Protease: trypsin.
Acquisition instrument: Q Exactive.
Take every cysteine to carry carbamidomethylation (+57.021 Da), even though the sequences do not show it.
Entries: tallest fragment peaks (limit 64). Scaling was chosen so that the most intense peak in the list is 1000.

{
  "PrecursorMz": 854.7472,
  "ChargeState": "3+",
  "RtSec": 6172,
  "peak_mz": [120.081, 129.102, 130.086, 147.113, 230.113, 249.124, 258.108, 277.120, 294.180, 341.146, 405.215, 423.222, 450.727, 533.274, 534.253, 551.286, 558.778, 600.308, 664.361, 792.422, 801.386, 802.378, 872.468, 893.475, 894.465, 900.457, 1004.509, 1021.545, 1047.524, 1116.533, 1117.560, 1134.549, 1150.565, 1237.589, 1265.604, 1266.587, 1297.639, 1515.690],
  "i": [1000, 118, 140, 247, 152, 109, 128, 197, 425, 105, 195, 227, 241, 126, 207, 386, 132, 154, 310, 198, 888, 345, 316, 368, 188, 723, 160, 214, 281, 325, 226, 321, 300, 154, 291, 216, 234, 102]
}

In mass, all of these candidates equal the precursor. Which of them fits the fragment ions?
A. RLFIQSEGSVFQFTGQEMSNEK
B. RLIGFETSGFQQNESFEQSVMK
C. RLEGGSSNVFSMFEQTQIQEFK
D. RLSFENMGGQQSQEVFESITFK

The answer is C.

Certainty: 0.99
Fragment assignments: 120.081 -> Imm-F, 129.102 -> y1-H2O, 130.086 -> y1-NH3, 147.113 -> y1, 230.113 -> internal QT, 249.124 -> internal FE-CO, 258.108 -> internal EQ, 277.120 -> internal FE, 294.180 -> y2, 405.215 -> y3-H2O, 423.222 -> y3, 450.727 -> b9²⁺, 533.274 -> y4-H2O, 534.253 -> y4-NH3, 551.286 -> y4, 558.778 -> b11-H2O²⁺, 600.308 -> b6, 664.361 -> y5, 792.422 -> y6, 801.386 -> b8, 893.475 -> y7, 900.457 -> b9, 1004.509 -> y8-NH3, 1021.545 -> y8, 1047.524 -> b10, 1116.533 -> b11-H2O, 1134.549 -> b11, 1150.565 -> y9, 1237.589 -> a12, 1265.604 -> b12, 1297.639 -> y10, 1515.690 -> y12